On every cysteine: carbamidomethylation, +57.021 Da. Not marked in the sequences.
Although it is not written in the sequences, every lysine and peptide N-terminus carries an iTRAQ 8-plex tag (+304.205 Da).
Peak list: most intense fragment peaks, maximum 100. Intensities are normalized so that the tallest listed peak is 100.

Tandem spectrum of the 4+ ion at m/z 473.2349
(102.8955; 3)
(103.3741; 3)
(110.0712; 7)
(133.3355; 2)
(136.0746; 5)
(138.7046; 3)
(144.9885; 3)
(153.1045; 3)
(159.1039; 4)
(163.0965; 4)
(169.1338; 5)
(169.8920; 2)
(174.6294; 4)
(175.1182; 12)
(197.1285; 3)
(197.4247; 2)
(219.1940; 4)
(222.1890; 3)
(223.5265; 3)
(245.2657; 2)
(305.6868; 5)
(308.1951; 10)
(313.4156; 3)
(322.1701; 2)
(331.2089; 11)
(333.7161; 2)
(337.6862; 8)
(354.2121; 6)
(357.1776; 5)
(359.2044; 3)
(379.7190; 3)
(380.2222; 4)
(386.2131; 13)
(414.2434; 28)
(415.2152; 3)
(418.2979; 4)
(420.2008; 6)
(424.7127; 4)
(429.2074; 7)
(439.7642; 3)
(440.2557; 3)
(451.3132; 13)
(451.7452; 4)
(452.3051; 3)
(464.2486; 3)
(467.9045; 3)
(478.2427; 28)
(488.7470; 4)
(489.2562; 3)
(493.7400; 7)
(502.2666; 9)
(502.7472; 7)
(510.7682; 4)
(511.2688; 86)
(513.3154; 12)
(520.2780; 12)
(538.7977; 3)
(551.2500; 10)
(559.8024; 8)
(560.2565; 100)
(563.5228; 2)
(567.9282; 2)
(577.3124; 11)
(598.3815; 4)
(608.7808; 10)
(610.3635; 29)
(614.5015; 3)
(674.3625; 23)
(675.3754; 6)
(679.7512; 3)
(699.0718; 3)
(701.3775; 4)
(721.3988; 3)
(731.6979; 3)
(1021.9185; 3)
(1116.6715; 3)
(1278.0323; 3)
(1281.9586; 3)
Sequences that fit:
* RAT(ph)GSFDPPVM(ox)GVR	80%
* RATGS(ph)FDPPVM(ox)GVR	15%
Fragment ions for the leading candidate: 560.26 [b7^2] | 511.27 [b7-H3PO4^2] | 610.36 [y6-CH4SO] | 414.24 [y4-CH4SO] | 478.24 [y4] | 674.36 [y6] | 386.21 [y7^2] | 175.12 [y1] | 513.32 [y5-CH4SO] | 331.21 [y3] | 577.31 [y5] | 308.20 [b3-H3PO4^2] | 608.78 [b8^2] | 551.25 [b7-H2O^2] | 337.69 [y6^2] | 559.80 [b8-H3PO4^2] | 493.74 [b6-H2O^2] | 502.75 [b6^2] | 429.21 [b5^2] | 675.38 [y6 13C] | 354.21 [y7-CH4SO^2] | 420.20 [b5-H2O^2] | 169.13 [PV-CO internal] | 305.69 [y6-CH4SO^2] | 357.18 [b3^2] | 380.22 [b5-H3PO4^2] | 197.13 [PV internal]

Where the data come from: The sample was prepared from Phaeodactylum tricornutum. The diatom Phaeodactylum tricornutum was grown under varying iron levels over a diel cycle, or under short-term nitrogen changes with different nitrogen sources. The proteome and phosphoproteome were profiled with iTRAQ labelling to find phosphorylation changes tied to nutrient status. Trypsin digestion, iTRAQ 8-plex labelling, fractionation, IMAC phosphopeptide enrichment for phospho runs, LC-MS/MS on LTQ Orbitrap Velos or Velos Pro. Sample details: material: cells; fraction: fraction 2. Acquisition instrument: LTQ Orbitrap Velos.